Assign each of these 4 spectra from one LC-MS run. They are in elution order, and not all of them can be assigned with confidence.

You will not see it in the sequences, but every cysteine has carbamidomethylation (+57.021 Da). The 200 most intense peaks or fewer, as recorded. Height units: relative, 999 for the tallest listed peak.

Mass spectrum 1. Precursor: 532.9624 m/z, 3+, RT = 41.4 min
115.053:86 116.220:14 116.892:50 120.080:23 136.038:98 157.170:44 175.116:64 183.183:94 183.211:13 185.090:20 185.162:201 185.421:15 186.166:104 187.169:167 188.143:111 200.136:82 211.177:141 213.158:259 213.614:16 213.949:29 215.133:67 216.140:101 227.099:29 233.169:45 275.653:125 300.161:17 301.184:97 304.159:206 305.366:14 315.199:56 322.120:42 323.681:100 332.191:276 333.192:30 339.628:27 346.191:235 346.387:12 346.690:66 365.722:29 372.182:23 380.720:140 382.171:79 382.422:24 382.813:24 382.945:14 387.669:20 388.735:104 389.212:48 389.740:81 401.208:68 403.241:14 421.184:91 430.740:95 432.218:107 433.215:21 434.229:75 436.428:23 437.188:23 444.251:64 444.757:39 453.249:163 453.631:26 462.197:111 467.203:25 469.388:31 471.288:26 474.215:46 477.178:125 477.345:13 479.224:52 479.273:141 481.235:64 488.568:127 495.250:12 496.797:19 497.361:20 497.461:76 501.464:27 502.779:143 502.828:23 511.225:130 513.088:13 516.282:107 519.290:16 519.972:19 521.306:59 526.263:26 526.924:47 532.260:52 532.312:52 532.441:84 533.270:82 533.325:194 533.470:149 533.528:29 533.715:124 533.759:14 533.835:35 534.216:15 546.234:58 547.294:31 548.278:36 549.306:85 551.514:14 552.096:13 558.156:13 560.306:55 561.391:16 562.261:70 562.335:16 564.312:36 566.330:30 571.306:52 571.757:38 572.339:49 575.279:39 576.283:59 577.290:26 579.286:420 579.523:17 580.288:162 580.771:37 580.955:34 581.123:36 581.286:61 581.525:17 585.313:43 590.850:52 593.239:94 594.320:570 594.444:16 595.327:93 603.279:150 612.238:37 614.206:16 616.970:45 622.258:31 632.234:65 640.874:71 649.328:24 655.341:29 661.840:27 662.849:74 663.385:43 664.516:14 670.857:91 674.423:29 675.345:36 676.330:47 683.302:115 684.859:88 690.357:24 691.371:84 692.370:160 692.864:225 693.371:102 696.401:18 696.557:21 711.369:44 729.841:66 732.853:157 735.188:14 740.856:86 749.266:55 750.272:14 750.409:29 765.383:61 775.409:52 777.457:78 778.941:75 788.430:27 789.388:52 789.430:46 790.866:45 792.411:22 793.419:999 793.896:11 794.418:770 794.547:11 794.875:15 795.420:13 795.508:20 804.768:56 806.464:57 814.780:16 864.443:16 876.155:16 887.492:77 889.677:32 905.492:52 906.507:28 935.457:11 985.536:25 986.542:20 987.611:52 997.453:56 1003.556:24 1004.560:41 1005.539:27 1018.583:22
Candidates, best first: {"LVIN(-nh3)GNPITIFQER": "35%", "LVINGN(-nh3)PITIFQER": "35%", "other": "30%"}
These differ only in where the modification sits.
Peaks accounted for (first sequence): [(120.08, "F immonium"), (175.12, "y_1"), (185.16, "a_2"), (213.16, "b_2"), (304.16, "y_2"), (382.17, "IN(-nh3)GN internal"), (432.22, "y_3"), (562.26, "y_4-NH3"), (566.33, "a_6"), (572.34, "PITIF internal"), (579.29, "y_4"), (580.29, "y_4 13C"), (594.32, "b_6"), (595.33, "b_6 13C"), (675.35, "y_5-NH3"), (691.37, "b_7"), (692.37, "y_5"), (692.86, "y_12++"), (693.37, "y_12++ 13C"), (775.41, "y_6-H2O"), (793.42, "y_6"), (794.42, "y_6 13C"), (795.42, "y_6 13C2"), (887.49, "b_9-H2O"), (905.49, "b_9"), (906.51, "y_7"), (985.54, "y_8-H2O"), (986.54, "y_8-H2O 13C"), (1003.56, "y_8"), (1018.58, "b_10")]

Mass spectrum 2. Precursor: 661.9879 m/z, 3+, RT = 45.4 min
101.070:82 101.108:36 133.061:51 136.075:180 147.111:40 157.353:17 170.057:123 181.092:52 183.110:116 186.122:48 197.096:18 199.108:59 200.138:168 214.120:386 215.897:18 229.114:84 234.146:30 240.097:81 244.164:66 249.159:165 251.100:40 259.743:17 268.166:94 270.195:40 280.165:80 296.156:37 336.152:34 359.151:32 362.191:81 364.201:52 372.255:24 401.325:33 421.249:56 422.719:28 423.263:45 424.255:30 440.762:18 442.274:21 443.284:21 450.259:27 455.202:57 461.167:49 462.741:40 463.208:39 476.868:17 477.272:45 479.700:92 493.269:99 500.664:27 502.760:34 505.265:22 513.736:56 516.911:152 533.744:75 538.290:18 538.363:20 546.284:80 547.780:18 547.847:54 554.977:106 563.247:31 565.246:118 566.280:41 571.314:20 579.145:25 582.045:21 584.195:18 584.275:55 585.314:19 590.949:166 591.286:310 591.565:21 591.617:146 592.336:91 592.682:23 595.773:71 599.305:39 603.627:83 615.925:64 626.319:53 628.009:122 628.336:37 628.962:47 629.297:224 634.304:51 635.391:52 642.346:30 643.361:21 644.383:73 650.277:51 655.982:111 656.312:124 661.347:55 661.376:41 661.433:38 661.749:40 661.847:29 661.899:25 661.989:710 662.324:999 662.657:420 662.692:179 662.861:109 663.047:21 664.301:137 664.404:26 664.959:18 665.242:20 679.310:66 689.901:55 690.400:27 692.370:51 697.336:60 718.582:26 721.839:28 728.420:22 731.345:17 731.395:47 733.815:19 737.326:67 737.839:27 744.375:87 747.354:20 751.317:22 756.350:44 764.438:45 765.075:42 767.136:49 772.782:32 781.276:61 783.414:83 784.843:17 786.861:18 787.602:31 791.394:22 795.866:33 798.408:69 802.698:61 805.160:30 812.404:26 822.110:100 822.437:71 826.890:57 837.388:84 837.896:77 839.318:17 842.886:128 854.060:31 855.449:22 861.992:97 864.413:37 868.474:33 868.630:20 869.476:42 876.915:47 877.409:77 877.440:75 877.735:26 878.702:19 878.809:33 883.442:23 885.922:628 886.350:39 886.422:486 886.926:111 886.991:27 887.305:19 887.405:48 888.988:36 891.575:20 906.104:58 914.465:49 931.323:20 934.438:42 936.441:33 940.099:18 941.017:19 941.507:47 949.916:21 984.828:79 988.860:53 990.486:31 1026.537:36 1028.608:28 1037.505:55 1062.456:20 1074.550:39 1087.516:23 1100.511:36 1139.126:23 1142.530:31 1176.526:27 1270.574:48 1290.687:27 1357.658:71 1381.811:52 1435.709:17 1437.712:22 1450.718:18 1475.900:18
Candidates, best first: no reliable match

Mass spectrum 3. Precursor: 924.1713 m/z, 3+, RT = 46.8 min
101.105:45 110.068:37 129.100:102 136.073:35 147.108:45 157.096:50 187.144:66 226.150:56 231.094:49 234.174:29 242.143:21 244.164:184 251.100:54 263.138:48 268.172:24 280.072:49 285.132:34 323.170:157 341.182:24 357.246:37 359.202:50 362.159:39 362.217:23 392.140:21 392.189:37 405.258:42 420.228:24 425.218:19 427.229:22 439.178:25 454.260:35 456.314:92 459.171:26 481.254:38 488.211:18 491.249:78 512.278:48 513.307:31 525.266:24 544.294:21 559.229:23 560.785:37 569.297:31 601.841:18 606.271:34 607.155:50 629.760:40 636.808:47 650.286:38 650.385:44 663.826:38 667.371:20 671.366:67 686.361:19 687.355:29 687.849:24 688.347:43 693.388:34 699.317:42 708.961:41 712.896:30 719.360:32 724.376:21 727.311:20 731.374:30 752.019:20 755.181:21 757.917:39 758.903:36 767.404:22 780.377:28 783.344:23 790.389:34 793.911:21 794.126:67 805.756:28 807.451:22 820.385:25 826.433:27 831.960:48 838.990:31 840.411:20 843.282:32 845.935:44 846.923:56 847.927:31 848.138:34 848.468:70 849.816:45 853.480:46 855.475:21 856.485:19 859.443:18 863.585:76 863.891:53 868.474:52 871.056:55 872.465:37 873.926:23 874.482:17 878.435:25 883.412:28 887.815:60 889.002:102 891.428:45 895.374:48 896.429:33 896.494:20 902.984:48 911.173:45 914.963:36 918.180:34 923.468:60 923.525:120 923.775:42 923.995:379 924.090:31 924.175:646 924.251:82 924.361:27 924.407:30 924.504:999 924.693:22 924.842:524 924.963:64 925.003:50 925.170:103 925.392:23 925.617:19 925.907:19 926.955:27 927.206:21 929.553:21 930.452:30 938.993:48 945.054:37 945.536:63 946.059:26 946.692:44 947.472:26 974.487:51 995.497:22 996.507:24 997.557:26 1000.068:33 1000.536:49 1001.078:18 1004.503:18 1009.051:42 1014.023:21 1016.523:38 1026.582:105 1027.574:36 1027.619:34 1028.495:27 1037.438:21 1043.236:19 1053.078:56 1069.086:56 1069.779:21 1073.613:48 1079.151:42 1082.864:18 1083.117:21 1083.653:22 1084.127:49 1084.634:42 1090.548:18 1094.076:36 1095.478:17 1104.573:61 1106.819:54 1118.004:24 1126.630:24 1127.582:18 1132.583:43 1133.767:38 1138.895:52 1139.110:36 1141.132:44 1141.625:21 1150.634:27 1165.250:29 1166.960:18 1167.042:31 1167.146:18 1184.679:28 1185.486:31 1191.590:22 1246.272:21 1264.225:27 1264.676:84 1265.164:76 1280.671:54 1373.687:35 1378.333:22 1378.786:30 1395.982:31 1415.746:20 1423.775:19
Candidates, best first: {"LDYVDLYLIHFPVSVKPGEEVIPK": "90%"}
Matched intensity: 18%
Peptide ends: one end was not made by the enzyme
Peaks accounted for: [(110.07, "H immonium"), (129.10, "y_1-H2O"), (136.07, "Y immonium"), (244.16, "y_2"), (357.25, "y_3"), (392.19, "b_3"), (456.31, "y_4"), (491.25, "b_4"), (606.27, "b_5"), (719.36, "b_6"), (831.96, "y_15++"), (848.14, "y_22+++"), (848.47, "y_22+++ 13C"), (868.47, "y_8"), (918.18, "precursor-H2O+++"), (924.18, "precursor+++"), (945.05, "y_17++"), (995.50, "b_8"), (996.51, "b_8 13C"), (1000.54, "b_17++"), (1026.58, "y_18++"), (1083.12, "y_19++"), (1378.79, "y_13")]

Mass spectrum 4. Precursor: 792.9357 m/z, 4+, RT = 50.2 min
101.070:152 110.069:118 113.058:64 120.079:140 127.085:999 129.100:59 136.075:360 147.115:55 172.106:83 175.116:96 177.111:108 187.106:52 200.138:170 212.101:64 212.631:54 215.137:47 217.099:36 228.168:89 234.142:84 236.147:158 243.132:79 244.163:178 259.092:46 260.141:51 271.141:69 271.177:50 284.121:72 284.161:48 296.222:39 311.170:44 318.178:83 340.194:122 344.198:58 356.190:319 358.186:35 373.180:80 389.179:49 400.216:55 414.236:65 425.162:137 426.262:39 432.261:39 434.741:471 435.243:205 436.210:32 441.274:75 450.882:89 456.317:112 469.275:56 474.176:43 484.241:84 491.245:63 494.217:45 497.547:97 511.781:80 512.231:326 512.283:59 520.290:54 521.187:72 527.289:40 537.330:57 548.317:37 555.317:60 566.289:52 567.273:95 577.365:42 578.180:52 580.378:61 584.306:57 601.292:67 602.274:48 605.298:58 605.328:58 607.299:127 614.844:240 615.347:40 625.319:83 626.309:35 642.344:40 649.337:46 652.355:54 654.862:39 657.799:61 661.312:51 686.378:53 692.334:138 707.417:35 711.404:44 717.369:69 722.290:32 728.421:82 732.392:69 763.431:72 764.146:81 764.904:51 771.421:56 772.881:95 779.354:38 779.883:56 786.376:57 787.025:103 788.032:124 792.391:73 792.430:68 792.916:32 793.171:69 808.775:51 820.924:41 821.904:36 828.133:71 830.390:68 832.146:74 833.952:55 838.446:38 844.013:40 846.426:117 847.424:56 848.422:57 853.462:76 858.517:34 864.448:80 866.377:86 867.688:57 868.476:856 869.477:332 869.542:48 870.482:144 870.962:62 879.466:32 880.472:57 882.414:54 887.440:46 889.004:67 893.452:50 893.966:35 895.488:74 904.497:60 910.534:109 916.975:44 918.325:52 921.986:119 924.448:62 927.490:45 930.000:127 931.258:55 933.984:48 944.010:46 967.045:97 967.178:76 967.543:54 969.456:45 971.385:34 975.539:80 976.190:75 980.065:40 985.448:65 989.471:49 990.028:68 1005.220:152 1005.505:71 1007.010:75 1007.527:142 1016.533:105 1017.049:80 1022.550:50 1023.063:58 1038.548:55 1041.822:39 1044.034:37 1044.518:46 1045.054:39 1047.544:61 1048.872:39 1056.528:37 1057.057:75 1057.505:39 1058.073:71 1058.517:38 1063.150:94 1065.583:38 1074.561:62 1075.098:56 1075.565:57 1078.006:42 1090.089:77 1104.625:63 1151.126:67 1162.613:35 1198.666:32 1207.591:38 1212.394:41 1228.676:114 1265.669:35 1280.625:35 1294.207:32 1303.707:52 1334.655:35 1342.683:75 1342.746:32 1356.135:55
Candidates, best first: {"NLQLDYVDLYLIHFPVSVK(carb)PGEEVIPK": "40%", "other": "60%"}
Peaks accounted for: [(101.07, "Q immonium"), (110.07, "H immonium"), (120.08, "F immonium"), (129.10, "y_1-H2O"), (136.08, "Y immonium"), (200.14, "a_2"), (244.16, "y_2"), (284.12, "PGE internal"), (284.16, "PVS internal"), (344.20, "FPV internal"), (356.19, "b_3"), (434.74, "y_8++"), (435.24, "y_8++ 13C"), (456.32, "y_4"), (469.28, "b_4"), (491.25, "LDYV internal"), (511.78, "y_9-NH3++"), (512.23, "PGEEV internal"), (512.28, "y_9-NH3++ 13C"), (520.29, "y_9++"), (566.29, "b_5-H2O"), (567.27, "b_5-NH3"), (584.31, "b_5"), (625.32, "PGEEVI internal"), (711.40, "y_13++"), (771.42, "y_7"), (846.43, "b_7"), (847.42, "b_7 13C"), (848.42, "b_7 13C2"), (853.46, "y_15++"), (868.48, "y_8"), (869.48, "y_8 13C"), (870.48, "y_8 13C2"), (1007.01, "b_17-H2O++"), (1007.53, "b_17-NH3++"), (1022.55, "y_9-NH3"), (1056.53, "b_9-H2O"), (1057.06, "b_18-NH3++"), (1057.51, "b_9-NH3"), (1058.52, "b_9-NH3 13C"), (1065.58, "b_18++"), (1074.56, "b_9"), (1075.57, "b_9 13C"), (1104.63, "y_19++"), (1151.13, "b_19++")]

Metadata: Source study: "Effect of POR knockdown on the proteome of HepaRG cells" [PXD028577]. The origin of the sample is Homo sapiens. Sample details: strain: HepaRG; material: differentiated HepaRG cells; genotype: vector control. Digestion was done with trypsin. Instrument: 6550 iFunnel Q-TOF LC/MS.